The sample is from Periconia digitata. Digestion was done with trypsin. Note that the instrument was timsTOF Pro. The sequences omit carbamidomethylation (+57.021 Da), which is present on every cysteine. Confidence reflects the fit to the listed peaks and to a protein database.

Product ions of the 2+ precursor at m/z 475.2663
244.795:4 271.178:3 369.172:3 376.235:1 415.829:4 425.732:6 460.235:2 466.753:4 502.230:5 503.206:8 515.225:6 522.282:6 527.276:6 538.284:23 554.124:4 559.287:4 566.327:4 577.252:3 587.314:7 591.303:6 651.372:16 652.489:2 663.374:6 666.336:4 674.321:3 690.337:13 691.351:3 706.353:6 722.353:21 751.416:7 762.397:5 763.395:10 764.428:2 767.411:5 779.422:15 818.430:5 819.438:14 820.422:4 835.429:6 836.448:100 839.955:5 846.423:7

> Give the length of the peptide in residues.
A total of 8 residues.

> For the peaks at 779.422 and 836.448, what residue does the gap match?
Peak-to-peak difference 57.026; matches glycine (G), residue mass 57.021.

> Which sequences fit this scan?
* LGQLYDIK	99%

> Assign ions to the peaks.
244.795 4 unknown
271.178 3 a3
369.172 3 unknown
376.235 1 unknown
415.829 4 unknown
425.732 6 unknown
460.235 2 unknown
466.753 4 precursor-NH3++
502.230 5 unknown
503.206 8 unknown
515.225 6 unknown
522.282 6 unknown
527.276 6 unknown
538.284 23 y4
554.124 4 unknown
559.287 4 unknown
566.327 4 unknown
577.252 3 unknown
587.314 7 unknown
591.303 6 unknown
651.372 16 y5
652.489 2 unknown
663.374 6 unknown
666.336 4 unknown
674.321 3 unknown
690.337 13 b6
691.351 3 unknown
706.353 6 unknown
722.353 21 unknown
751.416 7 unknown
762.397 5 y6-NH3
763.395 10 unknown
764.428 2 unknown
767.411 5 unknown
779.422 15 y6
818.430 5 y7-H2O
819.438 14 y7-NH3
820.422 4 unknown
835.429 6 unknown
836.448 100 y7
839.955 5 unknown
846.423 7 unknown

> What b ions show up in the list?
b6.

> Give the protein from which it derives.
Uncharacterized protein (PDIGIT_LOCUS3309, A0A9W4U6I2), residues 219 to 226.